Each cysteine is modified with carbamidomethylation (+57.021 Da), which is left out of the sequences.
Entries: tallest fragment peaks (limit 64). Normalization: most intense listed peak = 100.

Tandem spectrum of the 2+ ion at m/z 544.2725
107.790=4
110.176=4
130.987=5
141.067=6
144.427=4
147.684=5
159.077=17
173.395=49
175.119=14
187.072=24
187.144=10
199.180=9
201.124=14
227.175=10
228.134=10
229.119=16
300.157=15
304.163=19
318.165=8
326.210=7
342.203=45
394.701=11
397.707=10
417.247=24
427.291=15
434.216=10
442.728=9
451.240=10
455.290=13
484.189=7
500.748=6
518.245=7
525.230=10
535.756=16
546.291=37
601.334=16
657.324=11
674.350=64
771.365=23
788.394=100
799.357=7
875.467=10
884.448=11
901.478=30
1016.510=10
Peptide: ADLNQELER (0.99)
Modifications: none
Formula: C44H74N14O18
Bonds covered: 8 of 8
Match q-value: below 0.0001
Species: Ferrimicrobium acidiphilum
Measured neutral mass: 1086.530 Da
Interpreted peaks: 159.077 [a(2)] | 175.119 [y(1)] | 187.072 [b(2)] | 201.124 [int. DL-CO] | 228.134 [int. LN] | 229.119 [int. DL] | 300.157 [b(3)] | 304.163 [y(2)] | 394.701 [y(6)²⁺] | 417.247 [y(3)] | 442.728 [y(7)-NH3²⁺] | 451.240 [y(7)²⁺] | 525.230 [b(5)-NH3] | 535.756 [parent-NH3²⁺] | 546.291 [y(4)] | 657.324 [y(5)-NH3] | 674.350 [y(5)] | 771.365 [y(6)-NH3] | 788.394 [y(6)] | 884.448 [y(7)-NH3] | 901.478 [y(7)] | 1016.510 [y(8)]

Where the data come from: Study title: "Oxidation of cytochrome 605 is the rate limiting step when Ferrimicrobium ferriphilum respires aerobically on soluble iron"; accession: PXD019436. Taxon: Ferrimicrobium acidiphilum DSM 19497. Sample details: run type: fraction series; strain: DSM 19497; material: cells; fraction: basic reverse phase fraction 01. Proteolysis: trypsin. Fragmentation was carried out by HCD, with Orbitrap Fusion as the instrument.